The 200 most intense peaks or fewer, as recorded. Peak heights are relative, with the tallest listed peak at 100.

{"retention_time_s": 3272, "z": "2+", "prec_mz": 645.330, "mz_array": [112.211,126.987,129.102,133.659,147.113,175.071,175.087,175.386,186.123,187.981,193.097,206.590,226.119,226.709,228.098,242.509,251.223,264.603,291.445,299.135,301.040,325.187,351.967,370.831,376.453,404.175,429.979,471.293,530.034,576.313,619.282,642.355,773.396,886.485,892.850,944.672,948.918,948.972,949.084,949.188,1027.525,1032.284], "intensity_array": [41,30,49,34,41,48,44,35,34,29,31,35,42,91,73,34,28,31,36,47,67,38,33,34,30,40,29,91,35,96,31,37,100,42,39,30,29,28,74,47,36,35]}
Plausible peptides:
* SSASAIMGNPQVK | 0.99
Modified residues: none | Monoisotopic mass: 1288.6445 Da | Bonds covered: 6 of 12 | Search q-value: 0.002 | From protein: Hemoglobin subunit beta-2 (P11517) | Residues: 50-62 | Peptide ends: one end was not made by the enzyme | Residues whose order the peaks leave open: A3-A5, G8-N9, P10-V12
Explained peaks: 147.113 -> y1 | 471.293 -> y4 | 642.355 -> y6 | 773.396 -> y7 | 886.485 -> y8 | 175.071 -> b2 | 404.175 -> b5 | 129.102 -> y1-H2O | 1027.525 -> y10-NH3 | 228.098 -> b3-H2O | 325.187 -> internal-PQV

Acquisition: Source organism: Rattus norvegicus. The study asks whether inhaled delta-9-tetrahydrocannabinol (THC) changes the protein cargo of extracellular vesicles circulating in rat cerebrospinal fluid. Male and female rats received acute (single 1 h session) or chronic (14 days) aerosolized THC or vehicle; CSF from 3 rats of the same sex and treatment was pooled per sample and EVs were analysed by label-free proteomics. Recorded for this sample: strain: Wistar; material: cerebrospinal fluid extracellular vesicles; extract: size-exclusion EV isolation, RIPA lysis, tryptic digest. The digesting enzyme was trypsin. Measured on Q Exactive HF-X.